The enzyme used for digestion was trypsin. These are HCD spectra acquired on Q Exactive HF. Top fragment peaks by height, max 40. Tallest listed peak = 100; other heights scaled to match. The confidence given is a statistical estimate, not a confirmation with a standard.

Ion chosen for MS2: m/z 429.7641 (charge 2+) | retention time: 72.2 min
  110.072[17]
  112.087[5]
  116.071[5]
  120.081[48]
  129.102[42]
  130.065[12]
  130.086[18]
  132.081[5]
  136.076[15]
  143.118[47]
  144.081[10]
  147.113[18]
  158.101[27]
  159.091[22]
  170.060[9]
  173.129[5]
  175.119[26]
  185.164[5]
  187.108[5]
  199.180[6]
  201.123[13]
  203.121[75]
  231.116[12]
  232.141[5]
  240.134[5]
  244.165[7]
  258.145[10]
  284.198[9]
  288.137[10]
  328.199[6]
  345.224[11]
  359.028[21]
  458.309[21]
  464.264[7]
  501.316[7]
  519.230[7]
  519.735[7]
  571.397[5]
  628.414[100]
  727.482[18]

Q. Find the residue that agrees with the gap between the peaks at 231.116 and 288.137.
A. A residue mass of 57.021, that of glycine (G), matches the observed gap of 57.021.

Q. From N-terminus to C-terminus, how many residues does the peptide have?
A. A total of 8 residues.

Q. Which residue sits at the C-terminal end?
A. Arginine [R].

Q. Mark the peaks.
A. 175.12 y1, 232.14 y2, 345.22 y3, 458.31 y4, 571.40 y5, 628.41 y6, 727.48 y7, 231.12 b2, 288.14 b3, 328.20 y3-NH3, 203.12 a2, 284.20 internal GLI, 112.09 imm(R-NH3)

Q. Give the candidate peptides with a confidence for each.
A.
1. MVGLIIGR: 99%

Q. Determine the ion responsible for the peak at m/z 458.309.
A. The ion y4 gives the peak at m/z 458.309; it corresponds to the last 4 residues (IIGR), charge 1+.

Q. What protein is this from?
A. MADF domain-containing protein (GEV33_011004, A0A8J6HCC8), residues 137 to 144.

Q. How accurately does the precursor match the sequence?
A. The m/z calculates to 429.7651, so the error is -2.4 ppm.